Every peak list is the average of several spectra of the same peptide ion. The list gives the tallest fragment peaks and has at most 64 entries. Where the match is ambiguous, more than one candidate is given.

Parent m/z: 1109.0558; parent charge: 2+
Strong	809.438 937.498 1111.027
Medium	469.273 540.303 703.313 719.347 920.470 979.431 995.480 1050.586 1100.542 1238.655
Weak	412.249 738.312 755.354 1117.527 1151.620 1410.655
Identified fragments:
469.273: y5
540.303: y6 +A
809.438: y9 +PTA
937.498: y10 +Q
1050.586: y11 +L
1151.620: y12 +T
1238.655: y13 +S
995.480: y19²⁺
412.249: b4
719.347: b6 +C[Carbamidomethyl]F
979.431: b8 +ME
920.470: y10-NH3
1100.542: prec-NH3²⁺
Potential peptides:
- LNIAC[Carbamidomethyl]FMESTLQPTAAPAGPK - secure
Molecular formula: C97H157N25O30S2 | Monoisotopic mass: 2216.0970 Da | Share of listed intensity explained: 82%

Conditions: The sample was taken from Zea mays. Method used for fragmentation: CID.